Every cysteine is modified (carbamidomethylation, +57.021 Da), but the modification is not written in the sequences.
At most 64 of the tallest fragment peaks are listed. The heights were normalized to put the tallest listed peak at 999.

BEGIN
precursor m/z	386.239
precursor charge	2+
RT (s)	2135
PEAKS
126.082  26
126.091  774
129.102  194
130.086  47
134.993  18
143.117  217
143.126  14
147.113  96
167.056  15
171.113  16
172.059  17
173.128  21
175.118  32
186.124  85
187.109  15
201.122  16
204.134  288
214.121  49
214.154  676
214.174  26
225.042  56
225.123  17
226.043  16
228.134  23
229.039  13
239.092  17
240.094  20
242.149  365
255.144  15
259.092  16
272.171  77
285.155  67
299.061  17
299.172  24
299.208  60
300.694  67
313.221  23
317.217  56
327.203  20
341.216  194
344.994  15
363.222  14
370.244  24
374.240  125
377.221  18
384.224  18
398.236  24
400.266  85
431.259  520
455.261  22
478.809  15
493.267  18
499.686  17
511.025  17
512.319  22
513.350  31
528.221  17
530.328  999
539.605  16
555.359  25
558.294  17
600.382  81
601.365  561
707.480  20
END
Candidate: (+42.01)-KAVGGLGK
Match confidence: 0.98
Theoretical neutral mass: 770.4650 Da; Cleavages seen: 7 of 7; Source protein: Dermcidin (DCD, P81605); Order not fixed by the main ion series: none
Annotation:
y1 +K	147.113
y2 +G	204.134
y3 +L	317.217
y4 +G	374.240
y5 +G	431.259
y6 +V	530.328
y7 +A	601.365
b1 +(+42.01)-K	171.113
b2 +A	242.149
b3 +V	341.216
b4 +G	398.236
b5 +G	455.261
b5++	228.134
y1-H2O	129.102
y1-NH3	130.086
y2-H2O	186.124
y2-NH3	187.109
y3-H2O	299.208
b2-NH3	225.123
a1	143.117
a2	214.154
a3	313.221
a4	370.244
int. AVGG	285.155
int. VGGL	327.203

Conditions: Taxon: Homo sapiens. Digestion: trypsin. Peptides were fragmented with HCD.